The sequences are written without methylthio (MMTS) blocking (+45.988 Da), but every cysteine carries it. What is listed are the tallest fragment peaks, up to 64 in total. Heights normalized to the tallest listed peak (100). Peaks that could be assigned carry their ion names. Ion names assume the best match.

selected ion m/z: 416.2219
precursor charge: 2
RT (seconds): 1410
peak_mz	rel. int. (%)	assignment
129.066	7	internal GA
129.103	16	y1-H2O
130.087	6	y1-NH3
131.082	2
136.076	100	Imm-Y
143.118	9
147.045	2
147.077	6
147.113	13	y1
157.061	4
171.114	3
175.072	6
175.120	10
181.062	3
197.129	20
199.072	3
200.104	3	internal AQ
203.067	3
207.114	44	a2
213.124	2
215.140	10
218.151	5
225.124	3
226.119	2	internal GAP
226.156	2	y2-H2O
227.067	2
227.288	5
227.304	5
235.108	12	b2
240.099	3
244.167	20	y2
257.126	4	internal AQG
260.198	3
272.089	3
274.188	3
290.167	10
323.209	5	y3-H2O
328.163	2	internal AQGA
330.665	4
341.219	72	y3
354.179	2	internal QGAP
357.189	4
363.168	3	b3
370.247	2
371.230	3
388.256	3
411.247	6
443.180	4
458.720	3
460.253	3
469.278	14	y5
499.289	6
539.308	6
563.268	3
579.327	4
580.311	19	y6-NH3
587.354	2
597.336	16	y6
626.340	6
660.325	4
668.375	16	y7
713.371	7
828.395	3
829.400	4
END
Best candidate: YAQGAPPK
Confidence: 99%
PTMs: none
Formula: C38H58N10O11
Calculated monoisotopic mass: 830.4287 Da
Mass error: +0.7 ppm

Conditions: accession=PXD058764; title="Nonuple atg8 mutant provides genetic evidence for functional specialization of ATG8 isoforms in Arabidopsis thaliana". Organism of origin: Arabidopsis thaliana. Experimental condition: strain: Col-0; material: seedlings, 7-day-old; extract: streptavidin pull-down of biotinylated proteins, on-bead trypsin digest. Proteolytic enzyme: trypsin. Acquisition details: instrument Orbitrap Exploris 480, fragmentation HCD.